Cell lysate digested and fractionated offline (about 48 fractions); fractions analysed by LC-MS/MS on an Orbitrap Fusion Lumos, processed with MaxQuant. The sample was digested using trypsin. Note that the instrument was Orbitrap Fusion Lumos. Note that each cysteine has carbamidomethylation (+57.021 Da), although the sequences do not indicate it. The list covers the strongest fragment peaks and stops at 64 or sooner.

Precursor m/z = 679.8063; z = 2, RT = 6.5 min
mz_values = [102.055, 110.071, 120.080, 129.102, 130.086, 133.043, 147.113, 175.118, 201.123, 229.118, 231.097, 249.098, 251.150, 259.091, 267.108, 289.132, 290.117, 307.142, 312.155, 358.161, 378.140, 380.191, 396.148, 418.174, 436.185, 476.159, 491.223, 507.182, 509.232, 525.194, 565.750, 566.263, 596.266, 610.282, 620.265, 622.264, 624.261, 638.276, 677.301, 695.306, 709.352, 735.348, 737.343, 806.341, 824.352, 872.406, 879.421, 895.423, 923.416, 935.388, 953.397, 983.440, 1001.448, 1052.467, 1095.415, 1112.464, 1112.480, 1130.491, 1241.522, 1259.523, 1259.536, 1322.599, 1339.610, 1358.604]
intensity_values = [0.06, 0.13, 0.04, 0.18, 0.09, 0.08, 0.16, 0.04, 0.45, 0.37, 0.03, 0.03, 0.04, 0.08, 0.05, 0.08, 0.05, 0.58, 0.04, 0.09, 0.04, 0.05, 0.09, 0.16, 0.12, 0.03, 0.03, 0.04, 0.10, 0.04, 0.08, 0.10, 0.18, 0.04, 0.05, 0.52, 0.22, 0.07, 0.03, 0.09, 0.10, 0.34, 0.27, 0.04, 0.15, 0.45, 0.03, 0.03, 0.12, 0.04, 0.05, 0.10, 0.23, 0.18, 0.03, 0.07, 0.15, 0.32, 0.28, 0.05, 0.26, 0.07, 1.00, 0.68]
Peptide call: VEEEHLWECK
Est. probability: 99%
Also possible: none
Precursor mass error: +0.6 ppm; Intensity explained: 78%; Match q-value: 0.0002
Fragment assignments: 102.055 -> E immonium | 110.071 -> H immonium | 129.102 -> y1-18 | 130.086 -> y1-17 | 133.043 -> C(cam) immonium | 147.113 -> y1 | 201.123 -> a2 | 229.118 -> b2 | 231.097 -> int EE-28 | 249.098 -> int EH-18 | 251.150 -> int HL | 259.091 -> int EE | 267.108 -> int EH | 289.132 -> y2-18 | 290.117 -> y2-17 | 307.142 -> y2 | 358.161 -> b3 | 378.140 -> int EEH-18 | 380.191 -> int EHL | 396.148 -> int EEH | 418.174 -> y3-18 | 436.185 -> y3 | 476.159 -> int WEC | 509.232 -> int EEHL | 525.194 -> int EEEH | 565.750 -> y8(2+) | 596.266 -> a5 | 622.264 -> y4 | 624.261 -> b5 | 709.352 -> a6 | 735.348 -> y5 | 737.343 -> b6 | 872.406 -> y6 | 895.423 -> a7 | 923.416 -> b7 | 983.440 -> y7-18 | 1001.448 -> y7 | 1052.467 -> b8 | 1112.480 -> y8-18 | 1130.491 -> y8 | 1241.522 -> y9-18 | 1259.536 -> y9 | 1358.604 -> parent